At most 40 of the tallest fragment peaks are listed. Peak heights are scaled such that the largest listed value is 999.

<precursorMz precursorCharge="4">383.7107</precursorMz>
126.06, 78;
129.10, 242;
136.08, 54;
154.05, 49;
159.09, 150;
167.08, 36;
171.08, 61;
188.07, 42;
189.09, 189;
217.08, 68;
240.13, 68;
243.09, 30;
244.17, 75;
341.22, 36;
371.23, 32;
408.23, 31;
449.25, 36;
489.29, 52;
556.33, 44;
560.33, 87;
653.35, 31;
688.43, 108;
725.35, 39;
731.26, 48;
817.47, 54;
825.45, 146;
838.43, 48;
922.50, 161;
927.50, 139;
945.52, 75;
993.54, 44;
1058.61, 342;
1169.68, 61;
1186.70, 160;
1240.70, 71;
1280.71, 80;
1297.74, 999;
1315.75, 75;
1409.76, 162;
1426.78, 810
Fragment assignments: 489.29 is y3 +RKW; 560.33 is y4 +A; 688.43 is y5 +K; 817.47 is y6 +E; 945.52 is y7 +Q; 1058.61 is y8 +L; 1186.70 is y9 +K; 1315.75 is y10 +E; 217.08 is b2 +SE; 1169.68 is y9-NH3; 1297.74 is y10-H2O; 1426.78 is y11-H2O; 189.09 is a2; 159.09 is Imm-W
Leading candidate: SEEKLQEKARKW (confident, 99%)
Chemical formula: C67H110N20O21 | Calculated monoisotopic mass: 1530.8154 Da | Precursor mass error: -1.1 ppm | Backbone bonds with an ion: 8 of 11 | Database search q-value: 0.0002 | Taxon: Homo sapiens | Order not fixed by the main ion series: S1-E2, R10-W12

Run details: Species sampled: Homo sapiens. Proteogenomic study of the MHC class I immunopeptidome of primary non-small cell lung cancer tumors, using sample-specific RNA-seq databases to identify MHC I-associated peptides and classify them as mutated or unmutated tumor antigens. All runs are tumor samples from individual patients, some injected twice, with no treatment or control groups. Experimental condition: material: lung tumor tissue; clinical group: non-small cell lung carcinoma; extract: MHC class I immunoprecipitation (W6/32), eluted peptides. The samples were not digested with a protease. Instrument for these spectra: orbitrap.